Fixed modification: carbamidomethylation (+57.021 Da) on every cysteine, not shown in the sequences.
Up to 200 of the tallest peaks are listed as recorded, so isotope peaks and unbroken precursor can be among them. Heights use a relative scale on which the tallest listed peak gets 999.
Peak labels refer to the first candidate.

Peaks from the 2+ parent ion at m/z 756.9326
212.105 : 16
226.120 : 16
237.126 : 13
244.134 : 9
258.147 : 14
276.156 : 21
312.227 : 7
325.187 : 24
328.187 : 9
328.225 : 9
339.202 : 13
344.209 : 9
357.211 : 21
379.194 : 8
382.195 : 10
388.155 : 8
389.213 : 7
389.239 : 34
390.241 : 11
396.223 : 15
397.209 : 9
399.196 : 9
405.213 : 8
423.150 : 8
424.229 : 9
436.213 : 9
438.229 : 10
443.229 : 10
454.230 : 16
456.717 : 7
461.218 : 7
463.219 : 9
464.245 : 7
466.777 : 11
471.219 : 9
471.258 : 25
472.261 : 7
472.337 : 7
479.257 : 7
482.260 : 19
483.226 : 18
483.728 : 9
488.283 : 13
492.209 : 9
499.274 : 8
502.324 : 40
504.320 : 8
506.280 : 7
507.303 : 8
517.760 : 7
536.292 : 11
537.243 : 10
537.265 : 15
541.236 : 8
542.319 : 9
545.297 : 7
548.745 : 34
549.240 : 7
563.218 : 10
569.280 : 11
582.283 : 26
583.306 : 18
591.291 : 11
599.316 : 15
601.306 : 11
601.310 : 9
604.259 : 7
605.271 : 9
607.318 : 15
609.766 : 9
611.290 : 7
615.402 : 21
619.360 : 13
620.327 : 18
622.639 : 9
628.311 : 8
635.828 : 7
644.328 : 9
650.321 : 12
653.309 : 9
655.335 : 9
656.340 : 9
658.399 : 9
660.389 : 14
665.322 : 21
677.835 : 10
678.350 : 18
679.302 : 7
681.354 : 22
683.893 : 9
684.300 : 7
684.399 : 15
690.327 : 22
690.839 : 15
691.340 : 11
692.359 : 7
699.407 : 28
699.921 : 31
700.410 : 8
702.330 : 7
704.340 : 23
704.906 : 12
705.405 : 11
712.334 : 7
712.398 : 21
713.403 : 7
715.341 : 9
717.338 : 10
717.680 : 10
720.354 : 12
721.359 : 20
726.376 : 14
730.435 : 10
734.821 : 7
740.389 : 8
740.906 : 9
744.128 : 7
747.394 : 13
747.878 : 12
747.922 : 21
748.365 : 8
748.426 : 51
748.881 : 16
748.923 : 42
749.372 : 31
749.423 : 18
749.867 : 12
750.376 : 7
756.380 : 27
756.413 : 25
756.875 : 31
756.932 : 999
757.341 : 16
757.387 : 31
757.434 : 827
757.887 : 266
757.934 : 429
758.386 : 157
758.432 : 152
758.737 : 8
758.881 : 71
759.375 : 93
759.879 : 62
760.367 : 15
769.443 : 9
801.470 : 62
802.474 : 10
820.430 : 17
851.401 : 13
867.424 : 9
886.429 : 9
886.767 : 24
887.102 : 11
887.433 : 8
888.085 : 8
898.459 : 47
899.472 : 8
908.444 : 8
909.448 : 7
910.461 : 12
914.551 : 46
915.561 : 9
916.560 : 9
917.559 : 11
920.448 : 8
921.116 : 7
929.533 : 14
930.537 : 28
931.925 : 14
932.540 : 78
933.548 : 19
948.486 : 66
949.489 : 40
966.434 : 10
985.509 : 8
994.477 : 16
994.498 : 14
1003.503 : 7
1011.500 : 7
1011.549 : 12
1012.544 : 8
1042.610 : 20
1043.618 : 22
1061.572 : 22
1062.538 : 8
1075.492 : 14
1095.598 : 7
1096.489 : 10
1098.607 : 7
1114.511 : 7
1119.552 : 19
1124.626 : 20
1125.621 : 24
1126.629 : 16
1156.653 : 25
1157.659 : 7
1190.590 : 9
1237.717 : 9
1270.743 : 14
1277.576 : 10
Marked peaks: 276.16 y2+; 389.24 y3+; 502.32 y4+; 615.40 y5+; 730.44 y6+; 801.47 y7+; 914.55 y8+; 1042.61 y9+; 1156.65 y10+; 357.21 b3+; 471.26 b4+; 599.32 b5+; 712.40 b6+; 898.46 b8+; 1011.55 b9+; 506.28 b9++; 1124.63 b10+; 1237.72 b11+; 619.36 b11++; 683.89 b12++; 258.15 y2-H2O+; 226.12 b2-H2O+; 339.20 b3-H2O+; 454.23 b4-NH3+; 582.28 b5-NH3+; 684.40 a6+; 747.92 precursor-H2O++; 748.43 precursor-NH3++; 756.93 precursor++; 390.24 y3+ isotope; 472.26 b4+ isotope; 713.40 b6+ isotope; 748.92 precursor-NH3++ isotope; 749.42 precursor-NH3++ 2nd isotope; 757.43 precursor++ isotope; 757.93 precursor++ 2nd isotope; 758.43 precursor++ 3rd isotope; 802.47 y7+ isotope; 915.56 y8+ isotope; 916.56 y8+ 2nd isotope; 1012.54 b9+ isotope; 1043.62 y9+ isotope; 1125.62 b10+ isotope; 1126.63 b10+ 2nd isotope; 1157.66 y10+ isotope
Rank 1: DKLNQLADILIEK (prob. 99%)
PTMs: none; Theoretical neutral mass: 1511.8559 Da; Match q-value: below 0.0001; Measured neutral mass: 1511.851 Da; Order not fixed by the main ion series: D1-L3

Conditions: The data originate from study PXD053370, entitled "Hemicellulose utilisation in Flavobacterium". The sample was prepared from Flavobacterium sp. F52. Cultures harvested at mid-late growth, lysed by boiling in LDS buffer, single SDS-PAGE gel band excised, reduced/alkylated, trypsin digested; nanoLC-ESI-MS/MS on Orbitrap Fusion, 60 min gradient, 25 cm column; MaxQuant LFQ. Sample details: material: whole cells; medium: minimal A medium with glucose. Proteolytic enzyme: trypsin. MS used: Orbitrap Fusion.